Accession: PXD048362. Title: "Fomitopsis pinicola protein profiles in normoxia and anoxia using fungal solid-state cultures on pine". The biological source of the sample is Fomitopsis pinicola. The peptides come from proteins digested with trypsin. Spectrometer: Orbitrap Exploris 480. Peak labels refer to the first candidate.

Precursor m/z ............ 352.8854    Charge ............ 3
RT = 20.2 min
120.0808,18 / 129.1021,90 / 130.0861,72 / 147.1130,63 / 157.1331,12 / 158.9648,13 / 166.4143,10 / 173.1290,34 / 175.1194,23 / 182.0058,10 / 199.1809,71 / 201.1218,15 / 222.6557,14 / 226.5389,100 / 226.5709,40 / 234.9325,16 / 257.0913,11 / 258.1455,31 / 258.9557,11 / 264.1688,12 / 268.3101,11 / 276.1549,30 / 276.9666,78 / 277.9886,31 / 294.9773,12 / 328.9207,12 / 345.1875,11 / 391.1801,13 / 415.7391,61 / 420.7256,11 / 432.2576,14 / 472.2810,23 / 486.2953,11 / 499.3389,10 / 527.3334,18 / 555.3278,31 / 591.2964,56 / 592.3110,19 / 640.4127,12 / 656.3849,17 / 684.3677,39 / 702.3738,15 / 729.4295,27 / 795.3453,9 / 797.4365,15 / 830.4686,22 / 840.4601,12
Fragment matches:
147.1130	y1+
276.1549	y2+
486.2953	y4+
729.4295	y6+
830.4686	y7+
415.7391	y7++
472.2810	y8++
129.1021	y1-H2O+
130.0861	y1-NH3+
258.1455	y2-H2O+
199.1809	a2+
345.1875	int(TSR)
ID: LLTSRPLEK (0.99)
Mods: none
Cleavages seen: 6 of 8
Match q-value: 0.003
Order not shown by the fragments: S4-R5, P6-L7